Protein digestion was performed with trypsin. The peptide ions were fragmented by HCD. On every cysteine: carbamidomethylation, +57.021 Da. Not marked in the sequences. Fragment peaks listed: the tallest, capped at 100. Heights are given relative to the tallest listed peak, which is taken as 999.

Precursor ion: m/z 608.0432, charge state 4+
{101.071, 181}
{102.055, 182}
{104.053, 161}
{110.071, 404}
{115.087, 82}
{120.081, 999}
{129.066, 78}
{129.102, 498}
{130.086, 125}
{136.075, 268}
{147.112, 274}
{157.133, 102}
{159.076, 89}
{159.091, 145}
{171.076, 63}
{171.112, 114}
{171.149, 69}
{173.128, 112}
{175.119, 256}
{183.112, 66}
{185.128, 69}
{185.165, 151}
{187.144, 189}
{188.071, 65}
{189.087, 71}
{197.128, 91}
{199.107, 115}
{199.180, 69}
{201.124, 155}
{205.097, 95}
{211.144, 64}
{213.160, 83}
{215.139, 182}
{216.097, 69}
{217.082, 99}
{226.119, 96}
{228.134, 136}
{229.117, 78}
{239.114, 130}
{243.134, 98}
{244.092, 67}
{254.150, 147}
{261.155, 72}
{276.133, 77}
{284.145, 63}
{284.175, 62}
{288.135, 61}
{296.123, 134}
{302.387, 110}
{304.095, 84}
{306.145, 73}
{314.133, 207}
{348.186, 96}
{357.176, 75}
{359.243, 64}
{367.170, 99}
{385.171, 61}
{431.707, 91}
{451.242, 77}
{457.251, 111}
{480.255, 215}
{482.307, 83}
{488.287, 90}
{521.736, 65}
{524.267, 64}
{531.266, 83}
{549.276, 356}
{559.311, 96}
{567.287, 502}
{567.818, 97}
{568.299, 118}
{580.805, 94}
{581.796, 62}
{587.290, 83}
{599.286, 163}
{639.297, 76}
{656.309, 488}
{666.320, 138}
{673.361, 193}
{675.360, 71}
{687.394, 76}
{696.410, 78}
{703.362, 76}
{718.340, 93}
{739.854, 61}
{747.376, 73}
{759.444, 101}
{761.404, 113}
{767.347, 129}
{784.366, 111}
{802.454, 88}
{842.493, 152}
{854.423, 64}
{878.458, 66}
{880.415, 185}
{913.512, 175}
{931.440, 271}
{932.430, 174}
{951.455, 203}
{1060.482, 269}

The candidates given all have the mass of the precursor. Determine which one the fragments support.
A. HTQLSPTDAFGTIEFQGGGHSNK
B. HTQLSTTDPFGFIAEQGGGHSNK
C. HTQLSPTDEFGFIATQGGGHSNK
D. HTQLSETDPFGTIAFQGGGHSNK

The answer is A. Number of matched b and y ions: 18 for A, 13 for B, 14 for C and 13 for D.

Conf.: confident, 99%
Labelled peaks: 101.071 = immonium Q, 102.055 = immonium E, 110.071 = immonium H, 120.081 = immonium F, 129.102 = y1-H2O, 130.086 = y1-NH3, 147.112 = y1, 159.076 = int GT, 171.112 = int PT-CO, 173.128 = int LS-CO, 183.112 = int LS-H2O, 187.144 = int TI-CO, 189.087 = int TD-CO, 197.128 = int TI-H2O, 199.107 = int PT, 201.124 = int LS, 205.097 = int FG, 215.139 = int TI, 217.082 = int TD, 239.114 = b2, 243.134 = int IE, 261.155 = y2, 276.133 = int FQ, 284.145 = b5^2, 288.135 = int FGT-H2O, 296.123 = int PTD-H2O, 306.145 = int FGT, 314.133 = int PTD, 348.186 = y3, 367.170 = b3, 385.171 = int PTDA, 431.707 = b8-H2O^2, 480.255 = b4, 521.736 = y10-H2O^2, 549.276 = b5-H2O, 567.287 = b5, 568.299 = b5 13C, 587.290 = y11^2, 599.286 = y6, 656.309 = y7, 666.320 = y13^2, 739.854 = y14^2, 747.376 = b7-H2O, 767.347 = y8-NH3, 784.366 = y8, 880.415 = b8, 931.440 = y9, 932.430 = y9 13C, 951.455 = b9, 1060.482 = y10